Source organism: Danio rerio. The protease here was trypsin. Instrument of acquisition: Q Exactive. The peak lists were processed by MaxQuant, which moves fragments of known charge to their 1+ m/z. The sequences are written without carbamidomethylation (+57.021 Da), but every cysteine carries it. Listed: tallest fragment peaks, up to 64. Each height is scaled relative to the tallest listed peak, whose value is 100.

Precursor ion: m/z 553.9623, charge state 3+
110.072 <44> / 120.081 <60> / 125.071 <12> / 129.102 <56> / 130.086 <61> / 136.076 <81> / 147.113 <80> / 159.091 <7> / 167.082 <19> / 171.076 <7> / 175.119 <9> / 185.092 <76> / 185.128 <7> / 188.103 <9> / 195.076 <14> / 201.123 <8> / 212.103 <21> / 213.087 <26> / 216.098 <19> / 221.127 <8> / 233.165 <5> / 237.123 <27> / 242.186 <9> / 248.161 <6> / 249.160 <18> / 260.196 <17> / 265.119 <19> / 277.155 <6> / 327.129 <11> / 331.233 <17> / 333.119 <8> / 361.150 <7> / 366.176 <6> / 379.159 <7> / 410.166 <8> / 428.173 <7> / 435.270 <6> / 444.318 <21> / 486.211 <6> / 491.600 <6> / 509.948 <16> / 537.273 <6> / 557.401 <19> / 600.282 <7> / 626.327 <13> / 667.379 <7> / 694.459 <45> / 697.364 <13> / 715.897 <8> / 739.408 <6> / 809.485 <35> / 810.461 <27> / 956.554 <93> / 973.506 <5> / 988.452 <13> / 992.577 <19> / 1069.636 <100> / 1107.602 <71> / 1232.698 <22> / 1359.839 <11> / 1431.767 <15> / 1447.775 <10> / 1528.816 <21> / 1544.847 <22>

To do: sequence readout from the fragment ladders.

The precursor has m/z 553.9623 and charge 3+, which gives a neutral mass of 1658.865 Da.

y ladder from the C-terminus, baseline water + proton = 19.018:
y1 147.113: +128.095 = K
y2 260.196: +113.083 = L/I
y3 331.233: +71.037 = A
y4 444.318: +113.085 = L/I
y5 557.401: +113.083 = L/I
y6 694.459: +137.058 = H
y7 809.485: +115.026 = D
y8 956.554: +147.069 = F
y9 1069.636: +113.082 = L/I
y10 1232.698: +163.062 = Y
y? 1544.847: +312.149 = unidentified residues
From: last y ion; to: whole peptide (MH+); difference: 115.03 = D

The b ladder begins at 1.007 (a proton) and is read from the N-terminus:
b2 213.087: +212.080 = possibly D + P
b3 327.129: +114.042 = N
b4 428.173: +101.044 = T

From b 213.087, y 1544.847 and the neutral mass: 97.05 = P

The matched sequence, DPNTYLFDHLLALK, has a theoretical mass of 1658.867 Da. Telling L from I takes more than these masses.

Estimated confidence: near certain, 99%
Fragment ions: y1 at 147.113, y2 at 260.196, y3 at 331.233, y4 at 444.318, y5 at 557.401, y6 at 694.459, y7 at 809.485, y8 at 956.554, y9 at 1069.636, y10 at 1232.698, y11^2 at 667.379, y13 at 1544.847, b2 at 213.087, b3 at 327.129, b4 at 428.173, y1-H2O at 129.102, y1-NH3 at 130.086, y2-H2O at 242.186, b2-H2O at 195.076, b4-H2O at 410.166, a2 at 185.092, internal LA at 185.128, internal NT-CO at 188.103, internal PN at 212.103, internal NT at 216.098, internal TY-CO at 237.123, internal YL-CO at 249.160, internal TY at 265.119, internal YL at 277.155, internal NTY-H2O at 361.150, internal DHL at 366.176, internal NTY at 379.159, internal HLLA at 435.270, immonium H at 110.072, immonium F at 120.081, immonium Y at 136.076